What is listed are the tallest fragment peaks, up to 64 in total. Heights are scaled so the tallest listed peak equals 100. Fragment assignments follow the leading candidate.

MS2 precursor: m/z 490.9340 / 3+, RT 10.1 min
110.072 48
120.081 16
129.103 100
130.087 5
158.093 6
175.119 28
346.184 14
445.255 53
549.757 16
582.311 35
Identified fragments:
175.12: y_1
346.18: y_3
445.26: y_4
582.31: y_5
129.10: b_2^2
158.09: y_1-NH3
549.76: y_9-NH3^2
110.07: imm. H
120.08: imm. F
Suggested sequence: KKVQEFEHVNGR
P(correct): 0.90
Could also be: nothing close
PTMs: none
Calculated mass: 1469.7739 Da
Error: +4.3 ppm
Share of listed intensity explained: 98%
Protein: Chromodomain-helicase-DNA-binding protein 4 (CHD4, Q14839)
Order not shown by the fragments: V3-E7, N10-G11

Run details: This sample is of Homo sapiens origin. Recorded for this sample: material: cell lysate immunoprecipitate; genotype: stable Flag-TfR1 expression; treatment: anti-Flag pull-down (bait Flag-TfR1); extract: anti-Flag immunoprecipitation, gel-excised tryptic digest. enzyme=trypsin. Tandem mass spectra were obtained on Q Exactive by means of HCD fragmentation.